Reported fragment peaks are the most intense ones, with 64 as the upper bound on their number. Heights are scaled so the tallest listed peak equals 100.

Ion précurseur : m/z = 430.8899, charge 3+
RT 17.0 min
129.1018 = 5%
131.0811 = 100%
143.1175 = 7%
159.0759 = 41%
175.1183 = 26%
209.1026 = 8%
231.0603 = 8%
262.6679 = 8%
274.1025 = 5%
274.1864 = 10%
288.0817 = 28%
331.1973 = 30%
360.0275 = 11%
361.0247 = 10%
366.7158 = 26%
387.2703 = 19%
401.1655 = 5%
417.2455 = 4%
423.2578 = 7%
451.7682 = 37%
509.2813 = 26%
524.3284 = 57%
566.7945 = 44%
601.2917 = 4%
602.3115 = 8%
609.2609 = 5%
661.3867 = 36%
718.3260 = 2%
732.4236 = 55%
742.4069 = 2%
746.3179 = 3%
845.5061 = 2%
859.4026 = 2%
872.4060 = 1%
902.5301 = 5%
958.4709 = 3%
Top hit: SADDGIAHHLVR
Estimated confidence: very high
Modifications: none
Molecular formula: C54H87N19O18
Calculated mass: 1289.6476 Da
Mass error: +0.2 ppm
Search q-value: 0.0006
Protein's organism: Mycolicibacterium smegmatis
Order not shown by the fragments: none
Peak assignments:
129.1018 = 5% [?]
131.0811 = 100% [a2]
143.1175 = 7% [?]
159.0759 = 41% [b2]
175.1183 = 26% [y1]
209.1026 = 8% [AH internal]
231.0603 = 8% [DD internal]
262.6679 = 8% [y4(2+)]
274.1025 = 5% [b3]
274.1864 = 10% [y2]
288.0817 = 28% [DDG internal]
331.1973 = 30% [y5(2+)]
360.0275 = 11% [?]
361.0247 = 10% [?]
366.7158 = 26% [y6(2+)]
387.2703 = 19% [y3]
401.1655 = 5% [DDGI internal]
417.2455 = 4% [?]
423.2578 = 7% [y7(2+)]
451.7682 = 37% [y8(2+)]
509.2813 = 26% [y9(2+)]
524.3284 = 57% [y4]
566.7945 = 44% [y10(2+)]
601.2917 = 4% [?]
602.3115 = 8% [y11(2+)]
609.2609 = 5% [?]
661.3867 = 36% [y5]
718.3260 = 2% [?]
732.4236 = 55% [y6]
742.4069 = 2% [?]
746.3179 = 3% [?]
845.5061 = 2% [y7]
859.4026 = 2% [?]
872.4060 = 1% [?]
902.5301 = 5% [y8]
958.4709 = 3% [?]

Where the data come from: Species: Mycolicibacterium smegmatis. Proteins were subjected to digestion with trypsin. Acquisition: HCD on Orbitrap Fusion Lumos.